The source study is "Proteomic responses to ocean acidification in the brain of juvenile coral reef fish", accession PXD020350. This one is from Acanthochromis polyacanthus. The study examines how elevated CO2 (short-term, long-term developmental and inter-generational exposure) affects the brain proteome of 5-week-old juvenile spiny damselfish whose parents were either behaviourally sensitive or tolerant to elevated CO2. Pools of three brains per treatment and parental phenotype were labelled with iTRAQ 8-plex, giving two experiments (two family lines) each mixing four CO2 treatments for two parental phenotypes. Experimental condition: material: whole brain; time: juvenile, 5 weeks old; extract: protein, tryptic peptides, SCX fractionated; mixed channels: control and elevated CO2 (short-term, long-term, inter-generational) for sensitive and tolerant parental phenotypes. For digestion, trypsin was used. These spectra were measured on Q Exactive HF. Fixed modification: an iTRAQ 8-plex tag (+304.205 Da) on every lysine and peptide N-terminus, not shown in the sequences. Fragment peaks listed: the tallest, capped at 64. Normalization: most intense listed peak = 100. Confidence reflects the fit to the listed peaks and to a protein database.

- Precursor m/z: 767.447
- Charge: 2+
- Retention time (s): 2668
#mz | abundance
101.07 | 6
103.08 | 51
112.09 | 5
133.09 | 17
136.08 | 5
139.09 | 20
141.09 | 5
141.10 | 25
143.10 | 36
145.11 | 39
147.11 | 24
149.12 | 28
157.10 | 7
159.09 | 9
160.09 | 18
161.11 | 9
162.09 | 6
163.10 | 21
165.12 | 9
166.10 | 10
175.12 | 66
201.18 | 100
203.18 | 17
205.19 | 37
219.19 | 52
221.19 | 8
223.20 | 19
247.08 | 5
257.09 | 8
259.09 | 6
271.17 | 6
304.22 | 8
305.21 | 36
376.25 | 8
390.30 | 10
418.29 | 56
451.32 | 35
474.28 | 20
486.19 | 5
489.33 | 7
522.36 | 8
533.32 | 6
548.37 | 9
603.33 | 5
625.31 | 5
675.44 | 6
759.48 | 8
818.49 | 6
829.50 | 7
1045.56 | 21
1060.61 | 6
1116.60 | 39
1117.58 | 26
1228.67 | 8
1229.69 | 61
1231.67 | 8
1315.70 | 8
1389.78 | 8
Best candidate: LASELLEWIR
Certainty: near certain
Modifications: only the fixed ones
Chemical formula: C64[13C]7H116N17[15N]O19
Calculated mass: 1532.8869 Da
Intensity explained: 29%
Cleavages seen: 7 of 9
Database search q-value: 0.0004
Order not fixed by the main ion series: S3-E4, W8-I9
What each peak is: 175.12 -> y1, 474.28 -> y3, 603.33 -> y4, 829.50 -> y6, 1045.56 -> y8, 1116.60 -> y9, 418.29 -> b1, 489.33 -> b2, 818.49 -> b5, 1060.61 -> b7, 271.17 -> y2-NH3, 1228.67 -> b8-H2O, 390.30 -> a1, 548.37 -> a3, 112.09 -> imm R-NH3, 159.09 -> imm W, 305.21 -> tag ion